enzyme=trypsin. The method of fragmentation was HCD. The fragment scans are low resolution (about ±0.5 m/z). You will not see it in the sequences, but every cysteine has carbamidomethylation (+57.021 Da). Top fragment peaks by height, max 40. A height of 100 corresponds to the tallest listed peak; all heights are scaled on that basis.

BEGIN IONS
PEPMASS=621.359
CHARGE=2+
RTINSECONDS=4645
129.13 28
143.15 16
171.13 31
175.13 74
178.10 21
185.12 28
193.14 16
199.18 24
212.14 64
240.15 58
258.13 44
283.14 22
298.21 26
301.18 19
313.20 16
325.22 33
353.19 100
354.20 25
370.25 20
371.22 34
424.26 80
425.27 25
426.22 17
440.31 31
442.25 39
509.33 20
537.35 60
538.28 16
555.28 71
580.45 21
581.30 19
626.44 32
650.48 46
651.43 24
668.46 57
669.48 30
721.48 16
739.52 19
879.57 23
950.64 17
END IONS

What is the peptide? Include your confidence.
EQLALIAGTAVVG, almost certain

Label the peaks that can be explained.
175.13 -> y2 | 258.13 -> b2 | 371.22 -> b3 | 442.25 -> b4 | 555.28 -> b5 | 668.46 -> b6 | 739.52 -> b7 | 240.15 -> b2-H2O | 353.19 -> b3-H2O | 424.26 -> b4-H2O | 537.35 -> b5-H2O | 721.48 -> b7-H2O | 879.57 -> b9-H2O | 950.64 -> b10-H2O | 669.48 -> b6 13C